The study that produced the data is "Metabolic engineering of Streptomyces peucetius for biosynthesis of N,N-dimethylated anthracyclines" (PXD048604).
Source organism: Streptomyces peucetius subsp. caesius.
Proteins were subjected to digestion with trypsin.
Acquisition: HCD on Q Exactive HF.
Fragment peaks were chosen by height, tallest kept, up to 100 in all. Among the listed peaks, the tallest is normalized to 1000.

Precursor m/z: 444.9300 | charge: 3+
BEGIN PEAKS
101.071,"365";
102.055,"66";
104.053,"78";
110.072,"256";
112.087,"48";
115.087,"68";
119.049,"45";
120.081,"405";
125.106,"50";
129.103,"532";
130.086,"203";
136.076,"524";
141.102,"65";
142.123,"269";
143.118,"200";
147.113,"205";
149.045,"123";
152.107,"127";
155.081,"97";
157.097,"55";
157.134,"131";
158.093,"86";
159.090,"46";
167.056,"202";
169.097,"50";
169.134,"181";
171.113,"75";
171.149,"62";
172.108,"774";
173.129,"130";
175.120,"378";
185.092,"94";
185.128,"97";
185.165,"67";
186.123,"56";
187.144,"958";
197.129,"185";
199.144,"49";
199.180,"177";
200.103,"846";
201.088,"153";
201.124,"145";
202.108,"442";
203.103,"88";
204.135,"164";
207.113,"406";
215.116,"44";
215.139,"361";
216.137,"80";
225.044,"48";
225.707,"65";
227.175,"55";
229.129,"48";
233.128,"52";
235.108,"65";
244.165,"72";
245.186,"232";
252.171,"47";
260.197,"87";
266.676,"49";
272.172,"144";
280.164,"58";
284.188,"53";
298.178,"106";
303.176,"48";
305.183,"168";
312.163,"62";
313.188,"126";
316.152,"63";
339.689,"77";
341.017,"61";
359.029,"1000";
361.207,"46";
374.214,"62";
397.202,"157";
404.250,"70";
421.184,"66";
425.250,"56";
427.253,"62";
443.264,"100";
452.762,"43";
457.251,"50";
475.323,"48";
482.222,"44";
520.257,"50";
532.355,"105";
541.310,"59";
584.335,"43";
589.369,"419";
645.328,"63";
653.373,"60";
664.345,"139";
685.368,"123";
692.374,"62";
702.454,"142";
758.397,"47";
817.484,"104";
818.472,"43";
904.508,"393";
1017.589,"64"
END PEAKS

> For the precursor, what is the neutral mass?
The expression (m/z − 1.00728) × 3 evaluates to 1331.768 Da.

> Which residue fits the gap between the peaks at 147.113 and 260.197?
Measured gap 113.084 versus residue mass 113.084: a match to leucine or isoleucine (L/I).

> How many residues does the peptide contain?
Its length is 13 residues.

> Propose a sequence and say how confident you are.
LTTLSDLGGSKLK (0.99)

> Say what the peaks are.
{"129.103": "y1-H2O", "130.086": "y1-NH3", "147.113": "y1", "187.144": "a2", "197.129": "b2-H2O", "215.139": "b2", "260.197": "y2", "266.676": "y5^2+", "298.178": "b3-H2O", "316.152": "internal LSD", "452.762": "y9^2+", "475.323": "y4", "532.355": "y5", "589.369": "y6", "702.454": "y7", "817.484": "y8", "904.508": "y9", "1017.589": "y10"}

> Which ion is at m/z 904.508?
The ion y9 gives the peak at m/z 904.508; it corresponds to the last 9 residues (SDLGGSKLK), charge 1+.

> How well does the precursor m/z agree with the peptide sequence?
Expected m/z 444.9293; deviation +1.6 ppm.

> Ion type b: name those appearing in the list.
b2.